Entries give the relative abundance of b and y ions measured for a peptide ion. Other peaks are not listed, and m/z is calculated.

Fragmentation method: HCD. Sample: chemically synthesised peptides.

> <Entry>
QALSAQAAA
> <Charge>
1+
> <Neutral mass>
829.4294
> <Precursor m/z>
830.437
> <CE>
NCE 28
200.103  150 b2
313.187  50 b3
360.188  40 y4
400.219  70 b4
471.256  380 b5
631.341  130 y7
670.352  690 b7
741.389  1000 b8
$$$$

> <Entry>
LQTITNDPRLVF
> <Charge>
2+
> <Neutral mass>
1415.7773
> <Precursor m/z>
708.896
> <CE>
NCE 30
242.150  1000 b2
343.198  390 b3
456.282  20 b4
631.393  20 y5
961.510  360 y8
1074.594  220 y9
1175.642  770 y10
1303.700  20 y11
$$$$

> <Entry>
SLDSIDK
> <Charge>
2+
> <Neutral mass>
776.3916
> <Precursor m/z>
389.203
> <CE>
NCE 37
147.113  460 y1
201.123  230 b2
262.140  1000 y2
316.150  120 b3
375.224  130 y3
462.256  190 y4
577.283  270 y5
690.367  20 y6
$$$$

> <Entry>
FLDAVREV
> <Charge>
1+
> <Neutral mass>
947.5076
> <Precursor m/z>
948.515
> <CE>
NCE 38
247.129  60 y2
261.160  280 b2
376.187  1000 b3
403.230  160 y3
447.224  350 b4
573.336  830 y5
688.362  70 y6
702.393  150 b6
831.436  90 b7
$$$$

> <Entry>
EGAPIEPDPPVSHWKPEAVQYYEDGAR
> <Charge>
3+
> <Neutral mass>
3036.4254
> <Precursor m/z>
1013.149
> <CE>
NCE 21
258.108  25 b3
303.178  63 y3
355.161  25 b4
468.245  76 b5
597.288  279 b6
699.320  25 y12++
763.368  25 y13++
809.368  203 b8
820.907  51 b15++
856.407  25 y14++
924.937  25 y15++
968.453  63 y16++
969.473  38 b18++
1019.007  13 b19++
1102.542  13 b11
1115.040  1000 y19++
1172.553  38 y20++
1221.080  607 y21++
1285.601  177 y22++
1368.135  13 b24++
1390.669  51 y24++
1397.633  89 y12
1512.712  13 b14
$$$$

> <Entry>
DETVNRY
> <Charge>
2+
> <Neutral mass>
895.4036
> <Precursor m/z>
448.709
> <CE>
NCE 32
182.081  110 y1
245.077  360 b2
338.182  80 y2
346.124  60 b3
452.225  590 y3
551.294  480 y4
652.341  1000 y5
781.384  20 y6
$$$$